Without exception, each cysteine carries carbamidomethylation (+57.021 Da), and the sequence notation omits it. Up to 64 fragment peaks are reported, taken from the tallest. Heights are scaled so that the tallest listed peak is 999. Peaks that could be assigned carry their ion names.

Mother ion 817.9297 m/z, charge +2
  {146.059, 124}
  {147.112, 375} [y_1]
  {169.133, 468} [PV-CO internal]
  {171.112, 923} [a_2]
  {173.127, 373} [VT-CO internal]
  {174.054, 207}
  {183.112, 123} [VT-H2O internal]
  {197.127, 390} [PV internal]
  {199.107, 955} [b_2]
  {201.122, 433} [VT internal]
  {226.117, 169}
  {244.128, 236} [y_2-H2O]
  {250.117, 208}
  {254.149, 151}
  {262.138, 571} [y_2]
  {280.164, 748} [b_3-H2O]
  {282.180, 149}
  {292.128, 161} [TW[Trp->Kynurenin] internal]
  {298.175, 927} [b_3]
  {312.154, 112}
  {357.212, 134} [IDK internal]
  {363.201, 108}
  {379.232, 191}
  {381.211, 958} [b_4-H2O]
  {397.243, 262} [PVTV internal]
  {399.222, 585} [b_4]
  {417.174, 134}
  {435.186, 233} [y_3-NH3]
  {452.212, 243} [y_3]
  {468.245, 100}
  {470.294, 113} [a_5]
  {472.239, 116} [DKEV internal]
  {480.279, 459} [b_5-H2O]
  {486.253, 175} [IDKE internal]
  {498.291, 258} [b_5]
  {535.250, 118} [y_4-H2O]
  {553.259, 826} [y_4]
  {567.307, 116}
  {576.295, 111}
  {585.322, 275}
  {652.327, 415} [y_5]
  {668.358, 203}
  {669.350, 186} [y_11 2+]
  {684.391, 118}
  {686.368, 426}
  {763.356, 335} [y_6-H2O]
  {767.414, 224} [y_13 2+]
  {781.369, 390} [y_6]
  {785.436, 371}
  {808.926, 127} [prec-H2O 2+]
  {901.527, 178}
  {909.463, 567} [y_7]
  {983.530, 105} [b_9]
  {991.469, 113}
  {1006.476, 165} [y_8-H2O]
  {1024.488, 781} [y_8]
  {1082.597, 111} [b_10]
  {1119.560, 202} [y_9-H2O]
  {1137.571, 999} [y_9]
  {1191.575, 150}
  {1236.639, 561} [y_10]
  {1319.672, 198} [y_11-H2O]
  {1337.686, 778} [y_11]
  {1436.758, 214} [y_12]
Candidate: TPVTVIDKEVTW[Trp->Kynurenin]DK
Certainty: 90%
Calculated monoisotopic mass: 1633.8563 Da
Error: -7.0 ppm
Intensity explained: 83%
Bonds covered: 13 of 13
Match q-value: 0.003
Protein match: PAS/PAC sensor protein (Fjoh_2525, A5FGW8)
Protein positions: 9-22
Taxon: Flavobacterium johnsoniae
Neutral mass: 1633.845 Da

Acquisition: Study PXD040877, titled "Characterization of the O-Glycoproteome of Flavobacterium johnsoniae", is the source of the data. This one is from Flavobacterium johnsoniae UW101. Sample details: strain: UW101; material: soluble fraction; extract: SDS-PAGE gel bands, trypsin digest. Peptides were generated by digestion with trypsin. The data come from Orbitrap Fusion Lumos.